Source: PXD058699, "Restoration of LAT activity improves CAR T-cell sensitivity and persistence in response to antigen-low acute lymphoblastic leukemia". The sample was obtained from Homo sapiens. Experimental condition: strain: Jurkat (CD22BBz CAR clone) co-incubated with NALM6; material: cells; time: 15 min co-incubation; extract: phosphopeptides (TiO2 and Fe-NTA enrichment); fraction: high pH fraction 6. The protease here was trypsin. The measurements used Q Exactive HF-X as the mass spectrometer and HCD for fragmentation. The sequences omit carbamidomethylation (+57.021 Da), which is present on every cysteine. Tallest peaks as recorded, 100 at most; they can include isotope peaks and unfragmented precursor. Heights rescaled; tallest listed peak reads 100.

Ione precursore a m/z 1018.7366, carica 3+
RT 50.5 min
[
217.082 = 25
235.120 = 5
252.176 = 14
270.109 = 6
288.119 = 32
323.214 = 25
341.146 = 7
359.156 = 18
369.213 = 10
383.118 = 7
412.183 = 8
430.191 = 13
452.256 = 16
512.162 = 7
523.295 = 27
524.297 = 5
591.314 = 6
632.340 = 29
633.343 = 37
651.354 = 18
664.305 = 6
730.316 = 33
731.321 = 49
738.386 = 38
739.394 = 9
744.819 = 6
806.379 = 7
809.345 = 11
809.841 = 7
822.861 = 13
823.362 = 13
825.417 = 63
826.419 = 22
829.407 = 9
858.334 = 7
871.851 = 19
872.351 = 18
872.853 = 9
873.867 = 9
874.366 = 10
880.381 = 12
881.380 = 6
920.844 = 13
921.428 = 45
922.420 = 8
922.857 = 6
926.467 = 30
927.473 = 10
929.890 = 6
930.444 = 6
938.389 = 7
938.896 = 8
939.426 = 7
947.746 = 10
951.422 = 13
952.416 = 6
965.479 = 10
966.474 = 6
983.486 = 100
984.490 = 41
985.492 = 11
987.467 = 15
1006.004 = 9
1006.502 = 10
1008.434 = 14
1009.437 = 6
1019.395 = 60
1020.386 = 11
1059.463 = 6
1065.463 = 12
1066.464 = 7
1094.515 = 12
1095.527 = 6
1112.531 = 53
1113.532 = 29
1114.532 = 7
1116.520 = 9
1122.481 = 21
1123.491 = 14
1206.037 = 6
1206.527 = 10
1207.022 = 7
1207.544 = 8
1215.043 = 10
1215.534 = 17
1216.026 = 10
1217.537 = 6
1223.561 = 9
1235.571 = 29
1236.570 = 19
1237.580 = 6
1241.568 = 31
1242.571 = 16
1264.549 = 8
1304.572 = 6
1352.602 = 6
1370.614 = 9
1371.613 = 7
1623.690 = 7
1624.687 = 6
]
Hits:
1. SEAAAPHTDAGGGLS[Phospho]S[Phospho]DEEEGTSSQAEAAR[Label:13C(6)] - 99%
Formula: C107[13C]6H180N36O59P2
Bonds covered: 23 of 29
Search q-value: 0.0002
Precursor neutral mass: 3053.188 Da
Fragment assignments:
217.082,b2
235.120,int PH
252.176,y2
270.109,b3-H2O
288.119,b3
323.214,y3
341.146,b4-H2O
359.156,b4
412.183,b5-H2O
430.191,b5
452.256,y4
523.295,y5
524.297,y5 isotope
633.343,y6-H2O
651.354,y6
664.305,b7
738.386,y7
739.394,y7 isotope
825.417,y8
826.419,y8 isotope
858.334,b18-H3PO4^2+
880.381,b9
881.380,b9 isotope
922.857,b19-H3PO4^2+
926.467,y9
927.473,y9 isotope
951.422,b10
965.479,y10-H2O
966.474,y10-H2O isotope
983.486,y10
984.490,y10 isotope
985.492,y10 2nd isotope
1008.434,b11
1009.437,b11 isotope
1065.463,b12
1066.464,b12 isotope
1094.515,y11-H2O
1095.527,y11-H2O isotope
1112.531,y11
1113.532,y11 isotope
1114.532,y11 2nd isotope
1122.481,b13
1123.491,b13 isotope
1223.561,y12-H2O
1235.571,b14
1236.570,b14 isotope
1237.580,b14 2nd isotope
1241.568,y12
1242.571,y12 isotope
1352.602,y13-H2O
1370.614,y13
1371.613,y13 isotope